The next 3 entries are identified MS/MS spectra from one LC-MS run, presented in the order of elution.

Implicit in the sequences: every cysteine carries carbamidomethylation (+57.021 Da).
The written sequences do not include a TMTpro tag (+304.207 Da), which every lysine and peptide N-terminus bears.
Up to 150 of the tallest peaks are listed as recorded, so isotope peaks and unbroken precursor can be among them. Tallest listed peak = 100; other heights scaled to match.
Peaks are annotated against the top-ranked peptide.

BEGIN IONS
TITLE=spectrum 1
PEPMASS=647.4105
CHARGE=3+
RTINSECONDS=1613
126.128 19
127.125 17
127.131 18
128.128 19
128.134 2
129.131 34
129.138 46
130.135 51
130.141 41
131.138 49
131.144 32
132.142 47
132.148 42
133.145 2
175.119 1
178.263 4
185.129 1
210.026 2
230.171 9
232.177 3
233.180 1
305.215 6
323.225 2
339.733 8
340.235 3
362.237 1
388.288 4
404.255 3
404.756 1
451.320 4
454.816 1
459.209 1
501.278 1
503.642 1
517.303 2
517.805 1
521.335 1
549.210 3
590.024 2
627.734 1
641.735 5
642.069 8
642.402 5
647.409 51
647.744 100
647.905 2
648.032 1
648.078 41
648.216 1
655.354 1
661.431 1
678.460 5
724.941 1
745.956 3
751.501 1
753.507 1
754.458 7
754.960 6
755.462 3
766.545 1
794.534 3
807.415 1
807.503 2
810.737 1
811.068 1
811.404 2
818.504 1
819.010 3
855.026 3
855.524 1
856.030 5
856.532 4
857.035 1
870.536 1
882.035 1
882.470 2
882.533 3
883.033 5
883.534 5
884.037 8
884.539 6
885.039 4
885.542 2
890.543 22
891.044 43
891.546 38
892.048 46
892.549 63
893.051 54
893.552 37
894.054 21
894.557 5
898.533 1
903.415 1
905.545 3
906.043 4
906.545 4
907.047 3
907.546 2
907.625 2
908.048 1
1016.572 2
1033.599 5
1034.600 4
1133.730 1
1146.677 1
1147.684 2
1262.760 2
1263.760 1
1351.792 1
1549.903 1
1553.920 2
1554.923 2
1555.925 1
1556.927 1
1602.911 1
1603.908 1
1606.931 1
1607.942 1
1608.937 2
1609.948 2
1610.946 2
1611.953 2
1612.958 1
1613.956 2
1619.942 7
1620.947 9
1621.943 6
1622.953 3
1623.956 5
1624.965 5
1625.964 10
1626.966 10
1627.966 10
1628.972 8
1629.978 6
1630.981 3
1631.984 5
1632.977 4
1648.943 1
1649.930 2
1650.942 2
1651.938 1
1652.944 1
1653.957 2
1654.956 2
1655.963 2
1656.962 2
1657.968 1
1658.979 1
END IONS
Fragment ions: 126.13 [reporter ion], 127.13 [reporter ion], 127.13 [reporter ion], 128.13 [reporter ion], 128.13 [reporter ion], 129.13 [reporter ion], 129.14 [reporter ion], 130.14 [reporter ion], 130.14 [reporter ion], 131.14 [reporter ion], 131.14 [reporter ion], 132.14 [reporter ion], 132.15 [reporter ion], 133.15 [reporter ion], 305.22 [whole tag], 339.73 [y3++], 340.24 [y3++ M+1], 362.24 [b1+], 404.26 [y4++], 404.76 [y4++ M+1], 451.32 [y1+], 517.30 [y6++], 517.81 [y6++ M+1], 641.74 [prec-NH3+++], 642.07 [prec-NH3+++ M+1], 642.40 [prec-NH3+++ M+2], 647.41 [prec+++], 647.74 [prec+++ M+1], 648.08 [prec+++ M+2], 661.43 [y3-NH3+], 678.46 [y3+], 766.55 [a2+], 794.53 [b2+], 807.50 [y4+], 907.63 [b3+], 1016.57 [y6-NH3+], 1033.60 [y6+], 1034.60 [y6+ M+1], 1133.73 [b5+], 1146.68 [y7+], 1147.68 [y7+ M+1], 1262.76 [b6+], 1263.76 [b6+ M+1]
ID: GKLPEEARK (highly likely)

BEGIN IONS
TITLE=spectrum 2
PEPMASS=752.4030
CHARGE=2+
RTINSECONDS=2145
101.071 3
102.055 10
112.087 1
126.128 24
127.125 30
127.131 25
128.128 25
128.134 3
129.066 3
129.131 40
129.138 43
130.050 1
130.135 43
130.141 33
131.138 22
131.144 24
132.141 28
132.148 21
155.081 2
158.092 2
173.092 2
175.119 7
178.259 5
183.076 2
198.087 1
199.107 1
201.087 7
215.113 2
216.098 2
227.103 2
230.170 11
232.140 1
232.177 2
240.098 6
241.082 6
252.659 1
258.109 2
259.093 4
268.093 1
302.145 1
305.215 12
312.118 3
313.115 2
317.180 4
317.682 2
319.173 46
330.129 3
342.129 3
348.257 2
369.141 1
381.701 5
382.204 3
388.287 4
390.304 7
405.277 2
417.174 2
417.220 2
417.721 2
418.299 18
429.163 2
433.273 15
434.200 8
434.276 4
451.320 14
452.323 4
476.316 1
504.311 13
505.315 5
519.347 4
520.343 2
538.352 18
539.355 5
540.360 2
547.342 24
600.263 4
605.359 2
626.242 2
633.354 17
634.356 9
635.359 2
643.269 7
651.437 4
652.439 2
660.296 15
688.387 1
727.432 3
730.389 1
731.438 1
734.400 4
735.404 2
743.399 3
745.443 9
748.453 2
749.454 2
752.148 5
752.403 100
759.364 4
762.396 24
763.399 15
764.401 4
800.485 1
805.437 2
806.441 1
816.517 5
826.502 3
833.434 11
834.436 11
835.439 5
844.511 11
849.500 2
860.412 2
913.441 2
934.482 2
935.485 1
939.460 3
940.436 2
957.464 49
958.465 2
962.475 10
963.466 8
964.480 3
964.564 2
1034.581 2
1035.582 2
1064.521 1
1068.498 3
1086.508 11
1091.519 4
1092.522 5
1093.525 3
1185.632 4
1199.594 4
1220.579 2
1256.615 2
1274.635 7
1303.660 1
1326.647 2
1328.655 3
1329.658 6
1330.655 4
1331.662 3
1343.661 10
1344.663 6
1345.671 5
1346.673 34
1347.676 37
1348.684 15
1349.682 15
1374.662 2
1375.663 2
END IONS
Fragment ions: 102.06 [immonium E], 112.09 [immonium R-NH3], 126.13 [reporter ion], 127.13 [reporter ion], 127.13 [reporter ion], 128.13 [reporter ion], 128.13 [reporter ion], 129.13 [reporter ion], 129.14 [reporter ion], 130.14 [reporter ion], 130.14 [reporter ion], 131.14 [reporter ion], 131.14 [reporter ion], 132.14 [reporter ion], 132.15 [reporter ion], 158.09 [y1-NH3+], 175.12 [y1+], 215.11 [y2-NH3+], 232.14 [y2+], 302.15 [y3-NH3+], 305.22 [whole tag], 319.17 [y3+], 342.13 [int(PED)], 390.30 [a1+], 417.17 [y4-NH3+], 418.30 [b1+], 429.16 [int(PEDS)], 434.20 [y4+], 519.35 [a2+], 547.34 [b2+], 643.27 [y6-NH3+], 660.30 [y6+], 727.43 [b4-H2O+], 743.40 [prec-H2O++], 745.44 [b4+], 752.40 [prec++], 759.36 [y7+], 816.52 [a5+], 826.50 [b5-H2O+], 844.51 [b5+], 860.41 [y8+], 939.46 [y9-H2O+], 940.44 [y9-NH3+], 957.46 [y9+], 958.47 [y9+ M+1], 1068.50 [y10-H2O+], 1086.51 [y10+], 1185.63 [b8+]
ID: LEPTVPEDSGR (almost certain)

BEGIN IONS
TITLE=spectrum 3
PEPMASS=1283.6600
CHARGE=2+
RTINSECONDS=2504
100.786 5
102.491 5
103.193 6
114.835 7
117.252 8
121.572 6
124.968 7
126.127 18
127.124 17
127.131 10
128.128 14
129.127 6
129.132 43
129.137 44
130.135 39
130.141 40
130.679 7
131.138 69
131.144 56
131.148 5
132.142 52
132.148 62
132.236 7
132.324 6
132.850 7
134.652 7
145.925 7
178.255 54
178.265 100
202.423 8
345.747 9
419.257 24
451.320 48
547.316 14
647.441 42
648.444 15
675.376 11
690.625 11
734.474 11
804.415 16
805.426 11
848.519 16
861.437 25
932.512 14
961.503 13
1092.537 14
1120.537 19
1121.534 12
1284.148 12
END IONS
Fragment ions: 126.13 [reporter ion], 127.12 [reporter ion], 127.13 [reporter ion], 128.13 [reporter ion], 129.13 [reporter ion], 129.13 [reporter ion], 129.14 [reporter ion], 130.14 [reporter ion], 130.14 [reporter ion], 131.14 [reporter ion], 131.14 [reporter ion], 131.15 [reporter ion], 132.14 [reporter ion], 132.15 [reporter ion], 419.26 [b1+], 451.32 [y1+], 547.32 [b2+], 647.44 [y3+], 648.44 [y3+ M+1], 675.38 [b3+], 734.47 [y4+], 804.42 [b4+], 805.43 [b4+ M+1], 848.52 [y5+], 861.44 [b5+], 1092.54 [a7+], 1120.54 [b7+], 1121.53 [b7+ M+1]
ID: NQQEGVCPEGSIDNSPVK (almost certain)

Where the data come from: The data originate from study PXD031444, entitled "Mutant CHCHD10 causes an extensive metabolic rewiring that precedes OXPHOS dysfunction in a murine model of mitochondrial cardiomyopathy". The sample was obtained from Mus musculus. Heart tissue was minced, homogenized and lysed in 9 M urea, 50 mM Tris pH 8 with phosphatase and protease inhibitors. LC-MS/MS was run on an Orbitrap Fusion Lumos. Experimental condition: material: heart. Proteins were digested with trypsin. Instrument = Orbitrap Fusion Lumos; fragmentation = HCD.